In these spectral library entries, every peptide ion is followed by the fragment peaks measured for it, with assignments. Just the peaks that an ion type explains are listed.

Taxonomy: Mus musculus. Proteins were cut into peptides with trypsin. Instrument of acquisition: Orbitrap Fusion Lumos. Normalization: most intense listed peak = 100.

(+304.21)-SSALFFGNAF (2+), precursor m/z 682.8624
120.080 69 F immonium
158.092 4 internal-NA-CO
166.086 6 y1
172.071 6 internal-GN
186.087 5 internal-NA
205.097 3 internal-FG
237.123 5 y2
243.108 8 internal-GNA
267.149 6 internal-FF-CO
295.145 5 internal-FF
305.214 6 intact tag
319.140 12 internal-FGN
390.177 7 y4-H2O
392.246 5 b1
479.278 7 b2
522.320 8 a3
532.304 4 b3-H2O
538.229 3 y5-NH3
550.315 52 b3
635.404 11 a4
663.399 100 b4
782.472 5 a5
810.467 40 b5
1014.555 7 b7
1128.598 3 b8
1199.636 6 b9
Confidence: high

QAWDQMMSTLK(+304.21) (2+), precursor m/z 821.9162
159.091 90 W immonium
172.108 28 a2
182.092 29 b2-H2O
183.076 9 b2-NH3
200.102 25 b2
244.092 32 internal-DQ
260.105 8 internal-QM
302.114 18 internal-WD
305.214 33 intact tag
369.155 38 b3-NH3
430.171 26 internal-WDQ
451.320 100 y1
483.198 20 b4-H2O
484.182 25 b4-NH3
501.207 8 b4
564.403 58 y2
665.451 14 y3
752.482 56 y4
883.524 38 y5
Confidence: high